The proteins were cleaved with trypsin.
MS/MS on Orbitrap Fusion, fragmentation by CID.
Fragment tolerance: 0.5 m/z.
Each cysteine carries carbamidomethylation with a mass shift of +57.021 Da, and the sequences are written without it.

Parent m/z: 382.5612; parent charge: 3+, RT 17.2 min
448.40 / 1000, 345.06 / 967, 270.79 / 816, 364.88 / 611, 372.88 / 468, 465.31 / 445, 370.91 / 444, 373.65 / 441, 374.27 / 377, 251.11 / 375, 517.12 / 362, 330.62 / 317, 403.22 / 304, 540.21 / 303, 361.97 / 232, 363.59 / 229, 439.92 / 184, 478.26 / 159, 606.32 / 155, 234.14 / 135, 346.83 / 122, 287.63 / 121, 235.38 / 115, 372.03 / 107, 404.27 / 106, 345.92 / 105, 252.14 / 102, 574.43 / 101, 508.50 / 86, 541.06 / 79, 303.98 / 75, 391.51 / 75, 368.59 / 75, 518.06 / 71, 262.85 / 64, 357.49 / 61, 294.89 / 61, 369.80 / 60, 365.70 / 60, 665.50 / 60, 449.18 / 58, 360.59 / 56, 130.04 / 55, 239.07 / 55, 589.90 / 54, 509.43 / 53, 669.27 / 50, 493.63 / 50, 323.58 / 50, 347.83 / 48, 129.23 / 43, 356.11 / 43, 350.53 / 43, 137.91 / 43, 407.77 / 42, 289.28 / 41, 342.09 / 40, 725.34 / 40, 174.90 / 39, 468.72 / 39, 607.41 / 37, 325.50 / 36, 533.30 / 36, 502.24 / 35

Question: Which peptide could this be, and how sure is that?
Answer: LHNLKHVER
ID confidence: confident, 99%

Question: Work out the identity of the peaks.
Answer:
251.11 b2
270.79 y4 2+
345.06 y8 3+
403.22 y3
404.27 y3 iso1
448.40 y7 2+
478.26 b4
517.12 y8 2+
540.21 y4
541.06 y4 iso1
606.32 b5
607.41 b5 iso1
725.34 b6-H2O